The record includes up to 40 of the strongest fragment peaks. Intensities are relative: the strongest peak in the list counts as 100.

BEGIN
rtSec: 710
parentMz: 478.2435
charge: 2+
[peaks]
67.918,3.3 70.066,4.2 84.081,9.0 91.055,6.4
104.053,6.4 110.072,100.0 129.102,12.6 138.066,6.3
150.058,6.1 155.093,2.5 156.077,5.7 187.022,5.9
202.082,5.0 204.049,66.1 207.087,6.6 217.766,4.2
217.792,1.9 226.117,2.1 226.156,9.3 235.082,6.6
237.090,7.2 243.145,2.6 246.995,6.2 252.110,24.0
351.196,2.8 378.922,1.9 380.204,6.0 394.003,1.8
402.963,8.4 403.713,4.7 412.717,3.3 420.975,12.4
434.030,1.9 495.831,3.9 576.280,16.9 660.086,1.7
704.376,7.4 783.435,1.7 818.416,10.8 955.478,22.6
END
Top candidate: HNKPKNSM
Confidence: high
Formula: C39H66N14O12S; Error: +2.0 ppm; Explained intensity: 60%; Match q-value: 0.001
Fragment annotation:
| m/z | ion |
|---|---|
| 70.066 | imm(P) |
| 84.081 | imm(K-NH3) |
| 104.053 | imm(M) |
| 110.072 | imm(H) |
| 150.058 | y1 |
| 202.082 | int NS |
| 226.156 | int KP |
| 235.082 | b2-NH3 |
| 237.090 | y2 |
| 243.145 | int NK |
| 252.110 | b2 |
| 351.196 | b6-H2O^2 |
| 380.204 | b3 |
| 403.713 | b7^2 |
| 576.280 | y5 |
| 704.376 | y6 |
| 818.416 | y7 |
| 955.478 | parent |

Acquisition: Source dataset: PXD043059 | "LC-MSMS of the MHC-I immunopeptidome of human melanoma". The analysed material came from Homo sapiens. The sample: extract: MHC class I immunoprecipitated peptides. Undigested sample; no protease applied. Spectra from orbitrap.